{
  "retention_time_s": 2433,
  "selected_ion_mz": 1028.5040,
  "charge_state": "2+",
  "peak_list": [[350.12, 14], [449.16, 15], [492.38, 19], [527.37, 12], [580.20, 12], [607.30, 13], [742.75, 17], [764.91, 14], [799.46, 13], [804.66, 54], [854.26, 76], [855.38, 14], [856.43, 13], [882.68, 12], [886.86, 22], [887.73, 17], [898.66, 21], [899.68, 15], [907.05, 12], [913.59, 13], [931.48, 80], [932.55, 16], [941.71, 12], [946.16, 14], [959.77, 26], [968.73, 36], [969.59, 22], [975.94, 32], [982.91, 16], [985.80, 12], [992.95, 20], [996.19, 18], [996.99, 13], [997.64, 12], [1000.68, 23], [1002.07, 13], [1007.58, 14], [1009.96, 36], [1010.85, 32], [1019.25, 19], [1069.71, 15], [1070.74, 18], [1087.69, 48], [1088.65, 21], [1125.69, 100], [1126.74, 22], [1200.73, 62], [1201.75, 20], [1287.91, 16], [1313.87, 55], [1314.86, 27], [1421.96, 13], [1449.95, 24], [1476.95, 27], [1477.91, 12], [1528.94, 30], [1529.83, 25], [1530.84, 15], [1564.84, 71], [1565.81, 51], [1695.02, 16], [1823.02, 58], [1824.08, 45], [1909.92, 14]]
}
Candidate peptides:
- [Carbamidomethyl]-YEVMYIIRPNIDEESK [0.50]
- YE[Carbamidomethyl]VMYIIRPNIDEESK [0.25]
Peak labels for the first candidate:
mz,ion
492.38,y4
607.30,y5
931.48,y8
1087.69,y9
1200.73,y10
1313.87,y11
1476.95,y12
804.66,y13++
854.26,y14++
350.12,b2
969.59,b7
1125.69,b8
1449.95,b11
1564.84,b12
1823.02,b14
1909.92,b15
913.59,y8-H2O
1069.71,y9-H2O
932.55,y8 13C
1088.65,y9 13C
1126.74,b8 13C
1201.75,y10 13C
1314.86,y11 13C
1477.91,y12 13C
1565.81,b12 13C
1824.08,b14 13C

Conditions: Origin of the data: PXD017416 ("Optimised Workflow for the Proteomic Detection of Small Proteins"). The sample material stems from Bacillus subtilis subsp. subtilis str. 168. Recorded for this sample: strain: 168 trp+; material: cells (intracellular proteins); extract: Lys-C digest; method: LTQ Orbitrap Elite, CID. Fragmentation mode: CID. Fragment m/z values are accurate only to about 0.5.